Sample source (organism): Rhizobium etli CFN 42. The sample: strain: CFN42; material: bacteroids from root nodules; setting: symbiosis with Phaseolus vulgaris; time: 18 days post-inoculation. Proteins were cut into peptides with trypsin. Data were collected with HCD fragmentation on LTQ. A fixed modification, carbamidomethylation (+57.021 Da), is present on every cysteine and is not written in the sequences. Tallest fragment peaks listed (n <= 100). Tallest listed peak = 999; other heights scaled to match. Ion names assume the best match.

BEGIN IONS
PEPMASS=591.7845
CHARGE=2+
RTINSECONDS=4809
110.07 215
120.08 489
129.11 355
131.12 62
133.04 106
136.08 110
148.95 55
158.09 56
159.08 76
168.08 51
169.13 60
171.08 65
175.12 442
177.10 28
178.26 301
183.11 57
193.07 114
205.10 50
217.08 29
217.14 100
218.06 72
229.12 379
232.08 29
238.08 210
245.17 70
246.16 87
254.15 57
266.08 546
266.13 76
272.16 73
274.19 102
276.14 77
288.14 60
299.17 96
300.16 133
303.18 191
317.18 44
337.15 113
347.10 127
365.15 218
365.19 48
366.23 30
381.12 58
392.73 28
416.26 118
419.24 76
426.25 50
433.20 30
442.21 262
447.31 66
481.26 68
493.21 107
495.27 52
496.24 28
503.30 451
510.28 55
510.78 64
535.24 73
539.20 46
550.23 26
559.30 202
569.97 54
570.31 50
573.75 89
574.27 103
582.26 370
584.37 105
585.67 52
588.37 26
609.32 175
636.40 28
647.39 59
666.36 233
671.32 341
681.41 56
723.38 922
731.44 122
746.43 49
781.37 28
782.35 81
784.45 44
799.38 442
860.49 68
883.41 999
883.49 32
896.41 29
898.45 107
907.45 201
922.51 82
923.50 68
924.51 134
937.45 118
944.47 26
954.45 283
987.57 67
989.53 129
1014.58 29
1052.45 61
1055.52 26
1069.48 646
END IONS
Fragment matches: y1 = 175.12, y2 = 246.16, y3 = 303.18, y4 = 416.26, y5 = 503.30, y6 = 666.36, y7 = 723.38, y8 = 883.41, y8^2 = 442.21, y9 = 954.45, y10 = 1069.48, y10^2 = 535.24, b2 = 229.12, b3 = 300.16, y1-NH3 = 158.09, y8-H2O^2 = 433.20, y10-NH3 = 1052.45, a3 = 272.16, internal N[+0.9840]AC = 347.10, internal CGY = 381.12, immonium C(cam) = 133.04, immonium Y = 136.08
Proposed peptide: LN[+0.9840]ACGYSLGAR
P(correct): 99%
Formula: C49H79N15O17S; Monoisotopic mass: 1181.5499 Da; Bonds covered: 10 of 10; Protein: Probable Xaa-Pro dipeptidase protein (RHE_CH03021, Q2K5U8); Protein's organism: Rhizobium etli; Measured neutral mass: 1181.554 Da; Order taken from the database: none